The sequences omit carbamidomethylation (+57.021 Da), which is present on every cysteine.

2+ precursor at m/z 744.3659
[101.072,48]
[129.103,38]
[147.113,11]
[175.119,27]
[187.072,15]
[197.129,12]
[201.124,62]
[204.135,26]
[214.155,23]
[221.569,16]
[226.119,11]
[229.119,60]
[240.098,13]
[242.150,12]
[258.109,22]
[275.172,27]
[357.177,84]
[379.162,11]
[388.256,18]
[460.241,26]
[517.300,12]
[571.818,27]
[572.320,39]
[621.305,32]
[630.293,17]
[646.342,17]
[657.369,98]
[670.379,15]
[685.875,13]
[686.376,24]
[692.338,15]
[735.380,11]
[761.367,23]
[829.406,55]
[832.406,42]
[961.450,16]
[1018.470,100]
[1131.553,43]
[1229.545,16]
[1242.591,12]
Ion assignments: 101.072 (Q immonium) | 129.103 (y1-H2O) | 147.113 (y1) | 187.072 (int. GE) | 201.124 (a2) | 204.135 (y2) | 214.155 (int. QL-CO) | 229.119 (b2) | 240.098 (int. EQ-H2O) | 242.150 (int. QL) | 258.109 (int. EQ) | 275.172 (y3) | 357.177 (b3) | 388.256 (y4) | 517.300 (y5) | 621.305 (y12-H2O++) | 646.342 (y6) | 761.367 (y7) | 832.406 (y8) | 961.450 (y9) | 1018.470 (y10) | 1131.553 (y11) | 1242.591 (y12-NH3)
Possible sequences:
1) VEQLGEADEELAGK [firm, 99%]
Calculated mass: 1486.7151 Da
Error: +1.4 ppm
Cleavages seen: 12 of 13
From protein: N-acylglucosamine 2-epimerase (RENBP, P51606)
Position in protein: 199-212
Organism: Homo sapiens
Precursor neutral mass: 1486.717 Da

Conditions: Biological source: Homo sapiens. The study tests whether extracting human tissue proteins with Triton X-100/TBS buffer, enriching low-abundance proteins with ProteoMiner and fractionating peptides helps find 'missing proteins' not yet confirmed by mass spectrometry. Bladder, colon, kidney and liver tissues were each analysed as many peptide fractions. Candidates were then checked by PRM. Sample conditions: material: kidney tissue; method: LC-MS/MS, Q Exactive HF. Fragmented using HCD.